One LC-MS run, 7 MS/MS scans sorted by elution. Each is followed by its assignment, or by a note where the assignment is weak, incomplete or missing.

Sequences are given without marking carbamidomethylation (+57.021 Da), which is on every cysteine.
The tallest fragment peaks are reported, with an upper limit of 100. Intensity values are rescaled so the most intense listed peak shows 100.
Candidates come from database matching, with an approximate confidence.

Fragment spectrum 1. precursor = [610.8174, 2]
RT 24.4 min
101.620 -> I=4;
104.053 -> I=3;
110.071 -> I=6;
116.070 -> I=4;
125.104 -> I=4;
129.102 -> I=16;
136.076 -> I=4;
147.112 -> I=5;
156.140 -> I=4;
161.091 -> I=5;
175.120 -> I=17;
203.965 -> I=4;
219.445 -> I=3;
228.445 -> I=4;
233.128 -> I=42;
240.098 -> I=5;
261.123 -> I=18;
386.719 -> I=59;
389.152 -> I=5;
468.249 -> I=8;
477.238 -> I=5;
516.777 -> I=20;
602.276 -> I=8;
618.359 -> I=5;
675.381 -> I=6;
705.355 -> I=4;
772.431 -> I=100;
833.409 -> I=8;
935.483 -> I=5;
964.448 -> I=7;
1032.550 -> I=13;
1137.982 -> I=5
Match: TSPYPGSKVER [confident, 99%]
Labelled peaks:
* 772.431 = y7
* 386.719 = y7 2+
* 233.128 = internal PY-CO
* 516.777 = y9 2+
* 261.123 = internal PY
* 175.120 = y1
* 1032.550 = y9
* 468.249 = y8 2+
* 675.381 = y6
* 161.091 = a2
* 935.483 = y8
* 618.359 = y5
* 136.076 = immonium Y
Looks chimeric with: QEMQEVQSSR, charge 2, m/z 611.28; its peaks: y4 477.238, y6 705.355, y7 833.409, y8 964.448

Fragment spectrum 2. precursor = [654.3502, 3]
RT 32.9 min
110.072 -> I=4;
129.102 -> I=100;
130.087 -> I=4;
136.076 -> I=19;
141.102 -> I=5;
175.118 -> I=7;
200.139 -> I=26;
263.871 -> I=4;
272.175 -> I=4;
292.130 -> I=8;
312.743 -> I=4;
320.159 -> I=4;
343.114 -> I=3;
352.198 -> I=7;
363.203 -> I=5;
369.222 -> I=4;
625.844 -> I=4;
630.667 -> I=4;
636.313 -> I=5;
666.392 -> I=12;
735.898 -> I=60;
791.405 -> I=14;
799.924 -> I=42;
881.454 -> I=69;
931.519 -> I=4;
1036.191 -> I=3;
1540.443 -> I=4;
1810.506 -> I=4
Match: AKYQYGGLNSGRPVTPPR [confident, 99%]
Labelled peaks:
* 881.454 = b8
* 735.898 = y14 2+
* 799.924 = y15 2+
* 200.139 = b2
* 136.076 = immonium Y
* 791.405 = y15-NH3 2+
* 666.392 = y6
* 292.130 = internal YQ
* 352.198 = y3-NH3
* 175.118 = y1
* 363.203 = b3
* 636.313 = b5-H2O
* 625.844 = y12 2+
* 369.222 = y3
* 630.667 = y17 3+
* 272.175 = y2

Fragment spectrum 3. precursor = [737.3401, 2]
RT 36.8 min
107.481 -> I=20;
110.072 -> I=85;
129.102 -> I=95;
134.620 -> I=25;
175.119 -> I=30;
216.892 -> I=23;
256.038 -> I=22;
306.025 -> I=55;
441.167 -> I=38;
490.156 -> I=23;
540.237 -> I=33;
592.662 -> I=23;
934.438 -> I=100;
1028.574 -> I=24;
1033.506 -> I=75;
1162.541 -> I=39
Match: SSHEVFAMHLCR [fairly confident, 90%]
Labelled peaks:
* 934.438 = y7
* 110.072 = immonium H
* 1033.506 = y8
* 1162.541 = y9
* 441.167 = b4
* 540.237 = b5
* 175.119 = y1

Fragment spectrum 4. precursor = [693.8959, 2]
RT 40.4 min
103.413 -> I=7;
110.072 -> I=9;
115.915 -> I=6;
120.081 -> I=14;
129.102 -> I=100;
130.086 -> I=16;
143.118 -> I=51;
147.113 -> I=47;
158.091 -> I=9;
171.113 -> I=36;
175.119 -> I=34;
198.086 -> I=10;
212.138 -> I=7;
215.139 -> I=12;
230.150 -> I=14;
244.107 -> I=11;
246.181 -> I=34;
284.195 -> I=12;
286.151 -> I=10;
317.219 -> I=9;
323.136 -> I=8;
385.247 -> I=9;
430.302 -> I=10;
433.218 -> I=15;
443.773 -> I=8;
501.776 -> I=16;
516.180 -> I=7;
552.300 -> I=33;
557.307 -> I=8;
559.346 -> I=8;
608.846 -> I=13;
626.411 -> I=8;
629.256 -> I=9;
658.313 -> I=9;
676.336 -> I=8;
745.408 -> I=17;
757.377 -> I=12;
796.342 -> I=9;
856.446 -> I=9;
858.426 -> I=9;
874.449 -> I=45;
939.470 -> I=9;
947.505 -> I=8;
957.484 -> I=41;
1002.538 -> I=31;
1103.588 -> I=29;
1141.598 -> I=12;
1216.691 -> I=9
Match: GILTKEDAELAVK [confident, 99%]
Labelled peaks:
* 129.102 = y1-H2O
* 143.118 = a2
* 147.113 = y1
* 874.449 = y8
* 957.484 = b9
* 171.113 = b2
* 246.181 = y2
* 552.300 = y10 2+
* 1002.538 = y9
* 1103.588 = y10
* 745.408 = y7
* 130.086 = y1-NH3
* 501.776 = y9 2+
* 230.150 = internal TK
* 608.846 = y11 2+
* 284.195 = b3
* 1141.598 = b11
* 215.139 = internal LT
* 430.302 = y4
* 317.219 = y3
* 939.470 = b9-H2O
* 1216.691 = y11
* 385.247 = b4
* 856.446 = y8-H2O
* 559.346 = y5
* 212.138 = internal TK-H2O

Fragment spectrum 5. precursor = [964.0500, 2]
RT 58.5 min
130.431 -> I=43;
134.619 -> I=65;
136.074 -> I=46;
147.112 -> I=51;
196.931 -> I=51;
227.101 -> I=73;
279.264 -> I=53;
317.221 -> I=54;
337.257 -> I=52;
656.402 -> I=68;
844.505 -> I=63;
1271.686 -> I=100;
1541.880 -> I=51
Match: RFVGLGTLPMQAPELAVK [tentative, 60%]
Labelled peaks:
* 1271.686 = b12
* 227.101 = internal PE
* 656.402 = y6
* 844.505 = b8
* 317.221 = y3
* 147.112 = y1

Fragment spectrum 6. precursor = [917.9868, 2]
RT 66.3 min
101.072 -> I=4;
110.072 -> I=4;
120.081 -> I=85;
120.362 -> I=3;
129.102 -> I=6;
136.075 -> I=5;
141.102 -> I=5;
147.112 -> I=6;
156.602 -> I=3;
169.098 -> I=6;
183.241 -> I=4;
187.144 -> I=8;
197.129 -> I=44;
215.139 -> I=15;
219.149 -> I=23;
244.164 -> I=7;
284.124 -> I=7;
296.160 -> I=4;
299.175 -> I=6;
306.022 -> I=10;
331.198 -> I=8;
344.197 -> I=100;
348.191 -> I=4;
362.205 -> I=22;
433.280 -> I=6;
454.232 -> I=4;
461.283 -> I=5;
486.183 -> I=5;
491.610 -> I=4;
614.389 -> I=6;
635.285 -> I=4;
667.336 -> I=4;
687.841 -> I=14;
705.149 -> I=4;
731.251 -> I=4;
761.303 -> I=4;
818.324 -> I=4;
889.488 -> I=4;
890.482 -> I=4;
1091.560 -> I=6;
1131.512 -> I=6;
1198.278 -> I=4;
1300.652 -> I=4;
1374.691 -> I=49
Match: ITFVPADSDFQGILSPK [confident, 99%]
Labelled peaks:
* 344.197 = b3-H2O
* 120.081 = immonium F
* 1374.691 = y13
* 197.129 = b2-H2O
* 362.205 = b3
* 215.139 = b2
* 687.841 = y13 2+
* 331.198 = y3
* 187.144 = a2
* 284.124 = internal PAD
* 244.164 = y2
* 1091.560 = y10
* 147.112 = y1
* 614.389 = y6
* 433.280 = a4
* 129.102 = y1-H2O
* 169.098 = internal PA
* 486.183 = internal PADSD
* 141.102 = internal PA-CO
* 461.283 = b4
* 348.191 = internal TFV
* 101.072 = immonium Q

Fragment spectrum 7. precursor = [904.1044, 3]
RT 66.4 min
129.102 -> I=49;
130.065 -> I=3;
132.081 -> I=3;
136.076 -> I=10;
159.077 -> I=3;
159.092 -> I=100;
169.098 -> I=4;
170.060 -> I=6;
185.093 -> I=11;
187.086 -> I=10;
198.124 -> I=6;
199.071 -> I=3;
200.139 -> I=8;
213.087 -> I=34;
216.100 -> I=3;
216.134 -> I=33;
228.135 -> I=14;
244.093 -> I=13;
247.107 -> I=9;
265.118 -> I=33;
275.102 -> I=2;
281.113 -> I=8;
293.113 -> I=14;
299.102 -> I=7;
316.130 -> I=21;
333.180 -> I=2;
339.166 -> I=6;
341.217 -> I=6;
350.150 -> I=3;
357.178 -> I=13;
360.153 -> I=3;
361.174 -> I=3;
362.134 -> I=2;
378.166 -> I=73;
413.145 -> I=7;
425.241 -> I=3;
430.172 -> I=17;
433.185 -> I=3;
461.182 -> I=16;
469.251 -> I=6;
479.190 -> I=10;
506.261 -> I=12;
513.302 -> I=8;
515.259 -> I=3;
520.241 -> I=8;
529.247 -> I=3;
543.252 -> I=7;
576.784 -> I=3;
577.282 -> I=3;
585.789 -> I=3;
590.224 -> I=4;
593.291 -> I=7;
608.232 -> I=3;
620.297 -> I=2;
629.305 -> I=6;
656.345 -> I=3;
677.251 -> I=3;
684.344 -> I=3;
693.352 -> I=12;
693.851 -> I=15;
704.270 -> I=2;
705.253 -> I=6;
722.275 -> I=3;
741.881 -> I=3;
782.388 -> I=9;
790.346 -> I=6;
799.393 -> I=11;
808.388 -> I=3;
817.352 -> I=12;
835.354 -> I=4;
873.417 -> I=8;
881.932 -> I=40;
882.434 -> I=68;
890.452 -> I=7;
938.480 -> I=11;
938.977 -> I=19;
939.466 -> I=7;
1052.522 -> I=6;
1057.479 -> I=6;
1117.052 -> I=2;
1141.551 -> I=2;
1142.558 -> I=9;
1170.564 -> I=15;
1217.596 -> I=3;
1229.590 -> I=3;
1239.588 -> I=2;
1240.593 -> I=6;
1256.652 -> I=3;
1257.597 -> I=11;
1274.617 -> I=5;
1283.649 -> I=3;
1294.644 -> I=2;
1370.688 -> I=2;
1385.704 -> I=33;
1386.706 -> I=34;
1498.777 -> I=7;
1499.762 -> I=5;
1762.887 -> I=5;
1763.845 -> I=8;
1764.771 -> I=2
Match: EYWENLLPASGRPFCPSLSKPDF [confident, 99%]
Labelled peaks:
* 159.092 = immonium W
* 378.166 = y3
* 882.434 = y16 2+ isotope
* 881.932 = y16 2+
* 265.118 = a2
* 938.977 = y17 2+ isotope
* 430.172 = internal WEN
* 461.182 = b3-H2O
* 293.113 = b2
* 357.178 = internal ENL
* 817.352 = b6-H2O
* 506.261 = y4
* 938.480 = y17 2+
* 136.076 = immonium Y
* 479.190 = b3
* 873.417 = y16-NH3 2+
* 513.302 = internal PSLSK
* 281.113 = y2
* 890.452 = y8
* 593.291 = y5
* 543.252 = internal WENL
* 705.253 = b5-NH3
* 339.166 = internal ENL-H2O
* 341.217 = internal NLL
* 469.251 = internal PASGR
* 835.354 = b6
* 590.224 = b4-H2O
* 360.153 = y3-H2O
* 722.275 = b5
* 608.232 = b4
* 275.102 = b2-H2O
* 704.270 = b5-H2O

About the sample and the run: Species sampled: Homo sapiens. Sample details: run type: fraction series; material: kidney cortex biopsy, pooled; fraction: gel slice 16. Proteolysis was carried out with trypsin. Instrument | Q Exactive HF.